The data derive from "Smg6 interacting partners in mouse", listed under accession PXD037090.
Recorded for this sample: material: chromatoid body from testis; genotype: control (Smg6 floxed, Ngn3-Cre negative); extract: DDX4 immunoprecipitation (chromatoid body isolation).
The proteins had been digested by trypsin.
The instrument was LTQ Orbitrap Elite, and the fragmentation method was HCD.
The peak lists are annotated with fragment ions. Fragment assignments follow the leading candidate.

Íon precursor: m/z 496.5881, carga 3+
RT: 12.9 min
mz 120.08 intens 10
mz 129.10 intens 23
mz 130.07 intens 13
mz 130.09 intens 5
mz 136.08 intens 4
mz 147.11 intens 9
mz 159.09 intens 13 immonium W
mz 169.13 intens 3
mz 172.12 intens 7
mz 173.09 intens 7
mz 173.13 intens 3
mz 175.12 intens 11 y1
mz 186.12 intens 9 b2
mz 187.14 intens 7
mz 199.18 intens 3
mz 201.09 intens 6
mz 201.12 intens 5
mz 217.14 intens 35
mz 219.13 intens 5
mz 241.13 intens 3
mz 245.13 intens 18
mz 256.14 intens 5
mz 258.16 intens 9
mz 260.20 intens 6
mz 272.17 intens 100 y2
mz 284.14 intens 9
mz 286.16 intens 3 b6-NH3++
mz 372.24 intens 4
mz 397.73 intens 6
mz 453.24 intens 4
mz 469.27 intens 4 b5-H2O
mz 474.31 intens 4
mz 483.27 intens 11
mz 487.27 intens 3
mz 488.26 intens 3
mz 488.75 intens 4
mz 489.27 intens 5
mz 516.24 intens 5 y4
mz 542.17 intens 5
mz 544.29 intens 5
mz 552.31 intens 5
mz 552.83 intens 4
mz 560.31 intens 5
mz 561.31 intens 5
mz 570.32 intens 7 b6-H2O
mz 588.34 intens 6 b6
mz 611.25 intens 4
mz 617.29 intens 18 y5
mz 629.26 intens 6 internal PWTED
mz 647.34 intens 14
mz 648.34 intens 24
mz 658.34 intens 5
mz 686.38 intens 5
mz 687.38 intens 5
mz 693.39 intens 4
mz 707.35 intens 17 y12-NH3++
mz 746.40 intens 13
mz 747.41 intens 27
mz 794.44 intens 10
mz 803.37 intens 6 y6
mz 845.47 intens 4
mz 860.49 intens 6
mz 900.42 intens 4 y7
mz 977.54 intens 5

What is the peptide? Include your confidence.
GKTVTTPWTEDPR, probability 99%
Probable co-eluting peptide: MLVSGAGDIK [z=2] - y1 147.11, b2 245.13, y2 260.20, b5 488.26, y6 560.31, y7 647.34, y8 746.40